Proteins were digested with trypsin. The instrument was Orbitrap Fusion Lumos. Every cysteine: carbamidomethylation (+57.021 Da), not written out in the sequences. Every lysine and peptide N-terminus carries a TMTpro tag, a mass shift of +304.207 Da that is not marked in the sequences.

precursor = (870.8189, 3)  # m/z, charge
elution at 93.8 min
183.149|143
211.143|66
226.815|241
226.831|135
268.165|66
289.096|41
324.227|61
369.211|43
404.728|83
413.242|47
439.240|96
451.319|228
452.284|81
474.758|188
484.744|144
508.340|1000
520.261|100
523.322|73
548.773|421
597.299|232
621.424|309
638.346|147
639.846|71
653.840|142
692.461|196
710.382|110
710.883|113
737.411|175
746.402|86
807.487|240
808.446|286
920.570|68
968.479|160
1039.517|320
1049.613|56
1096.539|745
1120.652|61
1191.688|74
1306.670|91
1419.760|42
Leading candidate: FADVACAGPLLAAELDALGK, 0.99
Modified residues: only the fixed ones; Elemental formula: C105[13C]14H194N24[15N]4O34S; Intensity explained: 68%
Peak labels: 508.340 [y2]; 1096.539 [b8]; 1039.517 [b7]; 621.424 [y3]; 808.446 [b5]; 807.487 [y5]; 451.319 [y1]; 692.461 [y4]; 737.411 [b4]; 968.479 [b6]; 638.346 [b3]; 183.149 [int PL-28]; 1306.670 [b10]; 452.284 [b1]; 1191.688 [y9]; 523.322 [b2]; 920.570 [y6]; 268.165 [int GPL]; 211.143 [int PL]; 324.227 [int PLL]; 1120.652 [y8]; 1049.613 [y7]; 1419.760 [b11]; 289.096 [int CAG]